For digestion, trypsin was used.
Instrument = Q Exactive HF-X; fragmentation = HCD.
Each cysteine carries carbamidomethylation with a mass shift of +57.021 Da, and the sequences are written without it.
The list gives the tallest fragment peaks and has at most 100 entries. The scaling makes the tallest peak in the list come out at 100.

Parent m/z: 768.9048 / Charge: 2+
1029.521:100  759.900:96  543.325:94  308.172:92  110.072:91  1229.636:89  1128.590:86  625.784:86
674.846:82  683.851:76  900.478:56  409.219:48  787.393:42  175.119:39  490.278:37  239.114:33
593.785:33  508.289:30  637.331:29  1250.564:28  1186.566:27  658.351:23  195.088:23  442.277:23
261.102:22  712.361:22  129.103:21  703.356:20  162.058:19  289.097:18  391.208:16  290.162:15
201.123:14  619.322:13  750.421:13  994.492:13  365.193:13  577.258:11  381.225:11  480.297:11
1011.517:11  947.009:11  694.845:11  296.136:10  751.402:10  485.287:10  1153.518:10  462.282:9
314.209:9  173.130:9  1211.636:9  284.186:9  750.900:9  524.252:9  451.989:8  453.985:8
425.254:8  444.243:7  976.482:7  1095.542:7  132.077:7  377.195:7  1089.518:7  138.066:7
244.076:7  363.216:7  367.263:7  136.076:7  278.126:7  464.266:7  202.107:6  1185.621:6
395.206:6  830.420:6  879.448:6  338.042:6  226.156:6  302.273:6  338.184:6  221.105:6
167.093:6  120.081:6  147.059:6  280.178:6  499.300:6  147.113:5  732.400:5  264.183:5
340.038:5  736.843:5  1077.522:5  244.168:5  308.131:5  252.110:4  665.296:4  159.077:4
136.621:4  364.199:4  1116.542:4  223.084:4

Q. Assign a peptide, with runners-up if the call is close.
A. IGHTVELEDTPAVR
Match confidence: near certain
Could also be: none in contention

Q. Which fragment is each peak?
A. y1 at 175.12, y4 at 442.28, y5 at 543.33, y6 at 658.35, y7 at 787.39, y8 at 900.48, y9 at 1029.52, y10 at 1128.59, y11 at 1229.64, y12++ at 683.85, y13++ at 712.36, b3 at 308.17, b4 at 409.22, b5 at 508.29, b6 at 637.33, b7 at 750.42, b9 at 994.49, b10 at 1095.54, y4-NH3 at 425.25, y9-H2O at 1011.52, y11-H2O at 1211.64, y12-H2O++ at 674.85, y13-H2O++ at 703.36, b3-H2O at 290.16, b4-H2O at 391.21, b5-H2O at 490.28, b6-H2O at 619.32, b7-H2O at 732.40, b9-H2O at 976.48, b10-H2O at 1077.52, a3 at 280.18, a4 at 381.23, a5 at 480.30, prec-H2O++ at 759.90, GH-CO internal at 167.09, TV-CO internal at 173.13, GH internal at 195.09, TV internal at 201.12, HT-H2O internal at 221.11, HT internal at 239.11, GHT-H2O internal at 278.13, GHT internal at 296.14, HTV internal at 338.18, GHTV internal at 395.21, Imm-H at 110.07

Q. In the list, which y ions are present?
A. y1, y4, y5, y6, y7, y8, y9, y10, y11, y12 and y13.

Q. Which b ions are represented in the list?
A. b3, b4, b5, b6, b7, b9 and b10.

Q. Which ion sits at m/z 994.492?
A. At m/z 994.492 the ion is b9, which denotes the first 9 residues (IGHTVELED), charge 1+.